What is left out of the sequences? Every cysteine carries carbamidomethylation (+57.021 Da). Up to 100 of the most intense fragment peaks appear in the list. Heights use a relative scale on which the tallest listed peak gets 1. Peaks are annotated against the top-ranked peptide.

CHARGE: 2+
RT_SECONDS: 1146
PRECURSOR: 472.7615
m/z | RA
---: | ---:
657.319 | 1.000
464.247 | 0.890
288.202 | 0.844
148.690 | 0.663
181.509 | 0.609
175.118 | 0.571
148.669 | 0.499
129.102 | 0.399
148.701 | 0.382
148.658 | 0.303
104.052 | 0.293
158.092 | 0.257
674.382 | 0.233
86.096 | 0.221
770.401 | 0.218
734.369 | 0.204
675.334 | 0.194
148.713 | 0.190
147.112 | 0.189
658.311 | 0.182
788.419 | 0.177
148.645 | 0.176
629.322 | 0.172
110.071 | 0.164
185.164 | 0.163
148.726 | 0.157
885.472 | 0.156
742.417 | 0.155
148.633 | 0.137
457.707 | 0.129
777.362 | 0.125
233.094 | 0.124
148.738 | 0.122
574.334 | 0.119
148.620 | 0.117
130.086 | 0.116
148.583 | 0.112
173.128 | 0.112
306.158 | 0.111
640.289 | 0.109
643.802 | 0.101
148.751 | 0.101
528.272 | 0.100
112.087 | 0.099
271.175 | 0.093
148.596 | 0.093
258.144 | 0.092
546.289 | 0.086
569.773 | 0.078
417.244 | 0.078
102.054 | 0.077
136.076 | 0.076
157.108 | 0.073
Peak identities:
175.12	y1 +R
288.20	y2 +L
417.24	y3 +E
546.29	y4 +E
675.33	y5 +E
788.42	y6 +L
528.27	b4
657.32	b5 +E
770.40	b6 +L
157.11	y1-H2O
158.09	y1-NH3
271.18	y2-NH3
640.29	b5-NH3
629.32	a5
464.25	precursor-NH3²⁺
86.10	immonium L/I
102.05	immonium E
112.09	immonium R-NH3
Peptide: RLEEELR - strong
Theoretical neutral mass: 943.5087 Da
Intensity explained: 43%
Order not fixed by the main ion series: none

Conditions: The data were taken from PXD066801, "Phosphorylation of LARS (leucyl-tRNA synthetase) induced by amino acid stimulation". Sampled organism(s): Homo sapiens. Experimental condition: strain: HEK293T; material: cells; genotype: overexpression of FLAG-tagged LARS; extract: anti-FLAG affinity purification, in-gel digest of LARS band. Proteolytic enzyme: trypsin. Recorded on Orbitrap Eclipse.